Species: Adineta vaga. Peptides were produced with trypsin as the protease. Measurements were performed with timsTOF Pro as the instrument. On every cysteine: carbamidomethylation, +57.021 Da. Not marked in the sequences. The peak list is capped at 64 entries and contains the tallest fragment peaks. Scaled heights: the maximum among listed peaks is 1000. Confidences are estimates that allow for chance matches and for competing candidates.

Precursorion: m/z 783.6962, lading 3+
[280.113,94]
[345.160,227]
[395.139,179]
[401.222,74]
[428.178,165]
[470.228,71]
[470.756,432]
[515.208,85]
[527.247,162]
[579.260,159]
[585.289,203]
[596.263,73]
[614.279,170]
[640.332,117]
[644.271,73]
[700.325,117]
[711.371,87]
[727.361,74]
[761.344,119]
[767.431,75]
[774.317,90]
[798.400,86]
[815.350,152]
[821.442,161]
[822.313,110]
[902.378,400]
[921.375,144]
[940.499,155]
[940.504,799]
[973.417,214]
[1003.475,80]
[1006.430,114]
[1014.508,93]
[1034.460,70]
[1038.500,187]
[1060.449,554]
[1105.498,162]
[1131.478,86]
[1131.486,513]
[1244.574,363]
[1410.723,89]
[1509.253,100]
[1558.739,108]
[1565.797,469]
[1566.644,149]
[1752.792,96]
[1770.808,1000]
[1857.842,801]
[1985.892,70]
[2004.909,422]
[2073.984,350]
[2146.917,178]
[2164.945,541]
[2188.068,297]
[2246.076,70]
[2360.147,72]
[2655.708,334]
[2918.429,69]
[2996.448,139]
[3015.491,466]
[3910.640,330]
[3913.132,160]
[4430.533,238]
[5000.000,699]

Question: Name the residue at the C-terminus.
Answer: Arginine, written R.

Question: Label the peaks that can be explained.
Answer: y4 = 585.289, y5 = 700.325, y6 = 815.350, y7 = 902.378, y8 = 973.417, y9 = 1060.449, y10 = 1131.486, y11 = 1244.574, y14 = 1558.739, y16 = 1770.808, y17 = 1857.842, y18 = 2004.909, y19 = 2164.945, b3 = 345.160, b5 = 579.260, b9 = 1006.430, b10 = 1105.498, y11-NH3(2+) = 614.279, y16-H2O = 1752.792, y19-H2O = 2146.917, int. CFS = 395.139, int. PDSQ = 428.178, int. PDSQV = 527.247, int. PDSQVL = 640.332

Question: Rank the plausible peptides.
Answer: ALCFSPDSQVLASASDDCHIR (near certain, 99%)

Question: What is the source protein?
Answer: EML-like second beta-propeller domain-containing protein (BJG266_LOCUS668, A0A818WC23, Adineta steineri), residues 196 to 216; number of other genes with the same peptide: 2.

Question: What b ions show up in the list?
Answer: b3, b5, b9 and b10.